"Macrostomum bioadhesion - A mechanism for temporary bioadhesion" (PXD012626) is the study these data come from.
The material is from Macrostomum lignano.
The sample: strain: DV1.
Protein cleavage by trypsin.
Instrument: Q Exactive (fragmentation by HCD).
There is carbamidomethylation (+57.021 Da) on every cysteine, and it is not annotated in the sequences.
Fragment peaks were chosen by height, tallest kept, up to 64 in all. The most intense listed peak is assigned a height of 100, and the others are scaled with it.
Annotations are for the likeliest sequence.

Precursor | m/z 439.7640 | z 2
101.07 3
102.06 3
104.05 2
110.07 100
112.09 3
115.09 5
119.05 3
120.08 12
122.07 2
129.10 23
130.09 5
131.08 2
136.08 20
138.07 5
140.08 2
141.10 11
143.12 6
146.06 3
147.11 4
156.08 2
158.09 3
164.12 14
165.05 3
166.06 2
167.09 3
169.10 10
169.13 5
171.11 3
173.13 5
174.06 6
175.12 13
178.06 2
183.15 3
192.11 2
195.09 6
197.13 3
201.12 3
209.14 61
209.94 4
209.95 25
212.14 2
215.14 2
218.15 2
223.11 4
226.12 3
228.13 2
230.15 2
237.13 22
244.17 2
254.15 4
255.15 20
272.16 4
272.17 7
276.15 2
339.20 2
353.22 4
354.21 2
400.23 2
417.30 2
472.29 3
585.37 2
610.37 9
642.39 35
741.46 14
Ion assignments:
110.07 H immonium
209.14 a_2
642.39 y_6
237.13 b_2
255.15 y_2-NH3
741.46 y_7
175.12 y_1
272.17 y_2
143.12 internal GL-CO
173.13 internal TV-CO
169.13 internal VP-CO
272.16 internal GLT
254.15 internal GLT-H2O
112.09 R-NH3 immonium
472.29 y_4
158.09 y_1-NH3
197.13 internal VP
201.12 internal TV
171.11 internal GL
215.14 internal LT
228.13 y_4-NH3++
585.37 y_5
354.21 y_3-NH3
276.15 b_3-H2O
Proposed peptide: HVGLTVPR
Confidence: high, 99%
Calculated mass: 877.5134 Da | Mass error: +0.1 ppm | Share of listed intensity explained: 59% | Cleavages seen: 6 of 7 | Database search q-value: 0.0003 | Observed mass: 877.513 Da | Order not fixed by the main ion series: T5-V6